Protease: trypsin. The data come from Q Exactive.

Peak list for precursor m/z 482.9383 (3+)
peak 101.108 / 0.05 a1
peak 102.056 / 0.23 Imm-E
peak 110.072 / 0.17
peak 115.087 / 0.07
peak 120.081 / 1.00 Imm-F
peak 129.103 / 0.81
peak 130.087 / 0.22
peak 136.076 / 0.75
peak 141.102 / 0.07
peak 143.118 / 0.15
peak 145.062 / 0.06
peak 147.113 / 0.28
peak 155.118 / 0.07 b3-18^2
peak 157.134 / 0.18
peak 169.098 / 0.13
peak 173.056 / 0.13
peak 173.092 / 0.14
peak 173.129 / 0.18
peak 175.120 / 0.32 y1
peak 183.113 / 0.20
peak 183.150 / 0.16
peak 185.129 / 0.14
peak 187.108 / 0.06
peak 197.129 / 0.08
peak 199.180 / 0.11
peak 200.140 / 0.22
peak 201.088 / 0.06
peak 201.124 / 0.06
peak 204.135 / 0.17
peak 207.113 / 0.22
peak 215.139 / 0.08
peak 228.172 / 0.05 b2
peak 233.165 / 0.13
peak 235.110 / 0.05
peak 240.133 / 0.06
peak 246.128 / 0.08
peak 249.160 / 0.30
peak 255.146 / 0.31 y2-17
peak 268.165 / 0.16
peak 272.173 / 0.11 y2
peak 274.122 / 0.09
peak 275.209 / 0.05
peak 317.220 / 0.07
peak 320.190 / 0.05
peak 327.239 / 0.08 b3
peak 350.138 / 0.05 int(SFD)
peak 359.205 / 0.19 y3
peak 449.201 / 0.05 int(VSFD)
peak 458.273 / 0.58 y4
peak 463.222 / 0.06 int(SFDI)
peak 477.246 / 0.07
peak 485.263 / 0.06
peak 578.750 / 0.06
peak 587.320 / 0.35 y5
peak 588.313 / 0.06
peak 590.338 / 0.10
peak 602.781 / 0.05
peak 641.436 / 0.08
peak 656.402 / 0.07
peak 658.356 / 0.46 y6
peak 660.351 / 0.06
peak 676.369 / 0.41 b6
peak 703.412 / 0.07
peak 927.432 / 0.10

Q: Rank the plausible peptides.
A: KVVSFDIAEVSPR [0.99]